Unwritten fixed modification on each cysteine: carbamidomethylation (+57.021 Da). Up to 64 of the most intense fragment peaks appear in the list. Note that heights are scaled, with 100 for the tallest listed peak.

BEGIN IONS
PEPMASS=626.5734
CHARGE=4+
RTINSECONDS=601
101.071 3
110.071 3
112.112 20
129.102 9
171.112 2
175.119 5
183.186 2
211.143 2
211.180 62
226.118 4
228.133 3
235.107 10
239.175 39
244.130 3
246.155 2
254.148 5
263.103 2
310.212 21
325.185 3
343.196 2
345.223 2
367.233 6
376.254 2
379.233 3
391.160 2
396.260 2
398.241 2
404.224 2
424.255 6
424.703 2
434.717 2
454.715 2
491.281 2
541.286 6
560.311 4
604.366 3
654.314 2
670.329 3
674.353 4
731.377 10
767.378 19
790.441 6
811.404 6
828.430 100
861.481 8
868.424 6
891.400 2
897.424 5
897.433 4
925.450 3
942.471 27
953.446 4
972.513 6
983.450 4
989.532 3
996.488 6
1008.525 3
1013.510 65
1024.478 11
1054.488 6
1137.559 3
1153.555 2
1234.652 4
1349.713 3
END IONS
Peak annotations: 175.119: y1; 404.224: y3; 541.286: y4; 670.329: y5; 767.378: y6; 868.424: y7; 434.717: y7(2+); 983.450: y8; 1054.488: y9; 1153.555: y10; 244.130: b2; 343.196: b3; 897.424: b8; 226.118: b2-H2O; 325.185: b3-H2O; 101.071: immonium Q; 110.071: immonium H
Putative peptide: DKVTCVGHIIGAVVADTPEHTQR
Assignment confidence: highly likely, 90%
Molecular formula: C106H175N33O35S
Precursor error: -0.2 ppm
Backbone bonds with an ion: 12 of 22
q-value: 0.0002
Neutral mass: 2502.264 Da
Stretches of unproven order: D1-K2, T4-H8, I9-V13, T21-Q22

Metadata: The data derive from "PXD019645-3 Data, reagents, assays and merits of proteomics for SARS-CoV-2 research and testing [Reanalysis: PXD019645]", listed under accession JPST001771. The sample: material: cells. Cleavage enzyme: trypsin. Recorded on Orbitrap Fusion Lumos.